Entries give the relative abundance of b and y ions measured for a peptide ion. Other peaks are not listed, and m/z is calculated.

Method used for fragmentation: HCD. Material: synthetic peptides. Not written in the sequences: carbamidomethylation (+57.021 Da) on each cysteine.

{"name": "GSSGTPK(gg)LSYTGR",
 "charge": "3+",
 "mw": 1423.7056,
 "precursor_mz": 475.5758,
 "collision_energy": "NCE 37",
 "mz_values": [1035.558, 938.505, 729.353, 696.367, 583.283, 568.807, 518.283, 496.251, 469.756, 390.162, 333.188, 248.629, 232.140, 175.119, 145.061],
 "intensity_values": [11, 13, 2, 61, 100, 1, 61, 41, 3, 4, 34, 1, 10, 13, 15],
 "assignment": ["y8", "y7", "b7", "y6", "y5", "y9^2+", "y8^2+", "y4", "y7^2+", "b5", "y3", "y4^2+", "y2", "y1", "b2"]}

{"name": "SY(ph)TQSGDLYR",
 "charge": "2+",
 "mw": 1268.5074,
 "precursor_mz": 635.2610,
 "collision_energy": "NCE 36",
 "mz_values": [1182.483, 939.453, 838.405, 710.347, 623.315, 566.293, 560.175, 451.266, 432.117, 338.182, 331.069, 175.119],
 "intensity_values": [3, 89, 39, 100, 37, 9, 2, 54, 25, 13, 90, 34],
 "assignment": ["y9", "y8", "y7", "y6", "y5", "y4", "b4", "y3", "b3", "y2", "b2", "y1"]}

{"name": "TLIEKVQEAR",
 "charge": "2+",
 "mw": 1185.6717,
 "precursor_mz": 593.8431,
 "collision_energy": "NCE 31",
 "mz_values": [972.547, 941.530, 859.463, 730.421, 684.429, 602.326, 543.319, 503.257, 486.777, 457.266, 430.235, 375.199, 365.714, 328.223, 246.156, 215.139, 175.119],
 "intensity_values": [74, 7, 100, 67, 15, 63, 15, 33, 63, 4, 15, 7, 15, 15, 30, 85, 48],
 "assignment": ["y8", "b8", "y7", "y6", "b6", "y5", "y9^2+", "y4", "y8^2+", "b4", "y7^2+", "y3", "y6^2+", "b3", "y2", "b2", "y1"]}

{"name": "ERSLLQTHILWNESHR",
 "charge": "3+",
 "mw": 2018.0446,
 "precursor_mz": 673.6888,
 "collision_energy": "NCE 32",
 "mz_values": [1292.649, 1191.602, 1078.600, 1054.543, 965.516, 941.459, 867.458, 854.444, 828.375, 810.928, 767.400, 746.407, 727.410, 710.858, 689.385, 646.828, 642.295, 599.351, 596.346, 539.804, 528.253, 527.775, 486.267, 483.262, 471.233, 414.732, 399.210, 312.178, 286.151, 175.119],
 "intensity_values": [2, 7, 3, 34, 18, 100, 4, 2, 54, 3, 2, 3, 21, 1, 3, 4, 28, 12, 22, 37, 7, 3, 5, 85, 2, 4, 13, 3, 2, 20],
 "assignment": ["y10", "y9", "b9", "y8", "b8", "y7", "y14^2+", "b14^2+", "y6", "b13^2+", "y12^2+", "b12^2+", "b6", "y11^2+", "b11^2+", "y10^2+", "y5", "b5", "b10^2+", "b9^2+", "y4", "y8^2+", "b4", "b8^2+", "y7^2+", "b7^2+", "y3", "y2", "b2", "y1"]}

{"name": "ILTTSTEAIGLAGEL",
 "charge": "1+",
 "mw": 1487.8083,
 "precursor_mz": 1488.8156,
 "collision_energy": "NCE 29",
 "mz_values": [1357.721, 1171.657, 1100.620, 987.536, 930.514, 817.430, 746.393, 672.393, 559.309, 516.303, 227.175],
 "intensity_values": [5, 12, 18, 73, 38, 100, 22, 27, 10, 7, 4],
 "assignment": ["b14", "b12", "b11", "b10", "b9", "b8", "b7", "y7", "y6", "b5", "b2"]}

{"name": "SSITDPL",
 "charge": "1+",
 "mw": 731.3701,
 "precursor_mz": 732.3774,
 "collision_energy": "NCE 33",
 "mz_values": [504.230, 389.203, 344.182, 288.155, 229.155, 175.071],
 "intensity_values": [5, 7, 12, 6, 100, 6],
 "assignment": ["b5", "b4", "y3", "b3", "y2", "b2"]}

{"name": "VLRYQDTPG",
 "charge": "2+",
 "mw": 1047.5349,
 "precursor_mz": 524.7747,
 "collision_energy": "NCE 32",
 "mz_values": [876.457, 836.390, 775.410, 660.383, 532.324, 438.732, 388.208, 369.261, 274.140, 213.160, 173.092],
 "intensity_values": [47, 3, 56, 7, 2, 2, 3, 4, 3, 2, 100],
 "assignment": ["b7", "y7", "b6", "b5", "b4", "b7^2+", "b6^2+", "b3", "y3", "b2", "y2"]}

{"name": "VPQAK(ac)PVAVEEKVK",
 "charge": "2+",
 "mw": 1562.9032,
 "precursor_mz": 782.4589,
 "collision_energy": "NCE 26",
 "mz_values": [1367.789, 1239.731, 1168.694, 998.588, 833.488, 802.467, 732.925, 709.406, 684.398, 659.872, 566.330, 503.319, 396.224, 325.187, 246.181, 197.128],
 "intensity_values": [10, 18, 11, 79, 3, 4, 100, 11, 15, 6, 37, 3, 7, 7, 3, 3],
 "assignment": ["y12", "y11", "y10", "y9", "b8", "y7", "y13^2+", "b13^2+", "y12^2+", "b12^2+", "b5", "y4", "b4", "b3", "y2", "b2"]}

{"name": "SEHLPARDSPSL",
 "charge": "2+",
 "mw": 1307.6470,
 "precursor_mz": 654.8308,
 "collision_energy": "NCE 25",
 "mz_values": [1092.580, 993.475, 955.521, 906.443, 842.437, 611.315, 589.283, 546.793, 545.767, 497.241, 467.225, 453.725, 403.219, 354.141, 316.187, 110.071],
 "intensity_values": [2, 7, 17, 3, 100, 2, 11, 38, 2, 2, 42, 2, 2, 37, 6, 2],
 "assignment": ["y10", "b9", "y9", "b8", "y8", "y11^2+", "b11^2+", "y10^2+", "b10^2+", "b9^2+", "b4", "b8^2+", "y4", "b3", "y3", "immonium H"]}

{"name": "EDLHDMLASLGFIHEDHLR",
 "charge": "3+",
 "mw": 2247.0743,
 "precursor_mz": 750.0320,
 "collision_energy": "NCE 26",
 "mz_values": [945.968, 877.438, 819.925, 806.390, 754.404, 697.862, 669.331, 425.262, 403.699],
 "intensity_values": [50, 100, 50, 75, 25, 25, 75, 25, 50],
 "assignment": ["y16^2+", "y15^2+", "y14^2+", "y6", "y13^2+", "y12^2+", "y5", "y3", "y6^2+"]}

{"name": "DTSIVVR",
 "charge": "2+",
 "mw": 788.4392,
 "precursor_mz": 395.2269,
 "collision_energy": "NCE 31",
 "mz_values": [573.372, 486.340, 373.256, 304.114, 274.187, 243.674, 217.082, 175.119],
 "intensity_values": [100, 33, 58, 2, 11, 2, 15, 10],
 "assignment": ["y5", "y4", "y3", "b3", "y2", "y4^2+", "b2", "y1"]}

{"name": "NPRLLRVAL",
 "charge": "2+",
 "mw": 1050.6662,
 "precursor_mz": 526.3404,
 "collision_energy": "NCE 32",
 "mz_values": [840.578, 684.477, 594.372, 571.393, 481.288, 469.319, 460.793, 458.309, 425.275, 420.793, 375.740, 368.204, 302.207, 297.690, 212.103, 203.139, 132.102],
 "intensity_values": [3, 66, 15, 34, 5, 48, 100, 23, 19, 34, 73, 13, 6, 2, 7, 35, 28],
 "assignment": ["y7", "y6", "b5", "y5", "b4", "y8^2+", "b8^2+", "y4", "b7^2+", "y7^2+", "b6^2+", "b3", "y3", "b5^2+", "b2", "y2", "y1"]}

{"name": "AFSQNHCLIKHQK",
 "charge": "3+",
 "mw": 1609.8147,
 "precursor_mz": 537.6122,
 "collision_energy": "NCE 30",
 "mz_values": [926.524, 770.396, 766.493, 732.862, 696.862, 589.317, 540.325, 532.295, 463.766, 412.230, 306.145, 275.171, 219.113, 147.113],
 "intensity_values": [3, 13, 2, 2, 100, 9, 5, 6, 2, 7, 1, 3, 10, 2],
 "assignment": ["y7", "y12^2+", "y6", "b12^2+", "y11^2+", "y9^2+", "y4", "y8^2+", "y7^2+", "y3", "b3", "y2", "b2", "y1"]}

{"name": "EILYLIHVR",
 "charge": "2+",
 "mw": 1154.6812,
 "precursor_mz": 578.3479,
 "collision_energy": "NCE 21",
 "mz_values": [981.577, 913.562, 882.508, 800.478, 745.449, 637.414, 632.365, 524.330, 519.281, 513.827, 491.292, 457.285, 411.246, 400.742, 356.218, 274.187, 243.134, 175.119],
 "intensity_values": [9, 73, 8, 97, 10, 77, 26, 68, 24, 11, 8, 100, 54, 20, 51, 16, 67, 19],
 "assignment": ["b8", "y7", "b7", "y6", "b6", "y5", "b5", "y4", "b4", "y8^2+", "b8^2+", "y7^2+", "y3", "y6^2+", "b3", "y2", "b2", "y1"]}